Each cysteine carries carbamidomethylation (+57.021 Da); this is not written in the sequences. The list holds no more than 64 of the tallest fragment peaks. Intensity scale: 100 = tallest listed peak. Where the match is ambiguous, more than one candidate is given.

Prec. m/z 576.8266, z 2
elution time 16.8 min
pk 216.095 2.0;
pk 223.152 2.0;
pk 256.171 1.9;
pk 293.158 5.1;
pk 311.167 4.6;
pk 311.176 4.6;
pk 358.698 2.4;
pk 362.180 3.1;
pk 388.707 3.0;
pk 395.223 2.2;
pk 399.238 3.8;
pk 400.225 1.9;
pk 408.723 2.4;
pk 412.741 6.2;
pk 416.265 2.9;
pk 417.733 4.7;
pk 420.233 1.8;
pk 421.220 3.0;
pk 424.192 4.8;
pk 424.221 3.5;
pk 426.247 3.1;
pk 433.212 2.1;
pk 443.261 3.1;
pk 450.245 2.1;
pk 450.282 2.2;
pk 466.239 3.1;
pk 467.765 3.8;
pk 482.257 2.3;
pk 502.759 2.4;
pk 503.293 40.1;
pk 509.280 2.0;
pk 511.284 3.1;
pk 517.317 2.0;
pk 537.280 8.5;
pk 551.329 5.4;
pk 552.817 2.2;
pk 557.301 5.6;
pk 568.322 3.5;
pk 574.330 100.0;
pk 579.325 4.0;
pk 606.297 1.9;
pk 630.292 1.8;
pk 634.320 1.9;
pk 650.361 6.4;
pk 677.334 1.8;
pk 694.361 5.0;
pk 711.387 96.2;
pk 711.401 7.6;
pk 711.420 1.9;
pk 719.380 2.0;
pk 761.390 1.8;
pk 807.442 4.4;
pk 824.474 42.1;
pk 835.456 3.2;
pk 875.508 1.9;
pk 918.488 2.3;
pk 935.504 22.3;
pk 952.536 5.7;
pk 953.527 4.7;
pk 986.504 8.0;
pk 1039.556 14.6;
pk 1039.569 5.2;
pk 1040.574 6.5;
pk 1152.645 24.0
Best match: LSQLHASQLR (99%)
Mods: none
Elemental formula: C49H85N17O15
Monoisotopic mass: 1151.6411 Da
Explained intensity: 77%
Cleavages seen: 7 of 9
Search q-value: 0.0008
Protein: Hemoglobin subunit alpha-4 (HBA4, B5XD73)
Location: 85-94
Residues the ladder does not order: Q8-R10
Fragment ions: y3 at 416.265, y4 at 503.293, y5 at 574.330, y6 at 711.387, y7 at 824.474, y7++ at 412.741, y8 at 952.536, y9 at 1039.569, b5 at 579.325, b6 at 650.361, y3-NH3 at 399.238, y5-NH3 at 557.301, y6-NH3 at 694.361, y7-NH3 at 807.442, y8-NH3 at 935.504, y8-H2O++ at 467.765, y9-H2O++ at 511.284, b3-H2O at 311.167, b7-H2O at 719.380, b8-H2O++ at 424.221, a5 at 551.329, parent-NH3++ at 568.322, parent at 1152.645, internal-HASQ at 424.192, internal-QLHA at 450.245, internal-SQLH at 466.239, y9 13C at 1040.574

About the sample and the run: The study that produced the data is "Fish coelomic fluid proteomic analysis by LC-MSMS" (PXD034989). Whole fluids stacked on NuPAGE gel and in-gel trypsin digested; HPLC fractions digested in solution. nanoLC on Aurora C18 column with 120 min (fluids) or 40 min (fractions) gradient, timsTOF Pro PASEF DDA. Digest: trypsin. What were the spectra measured on? timsTOF Pro.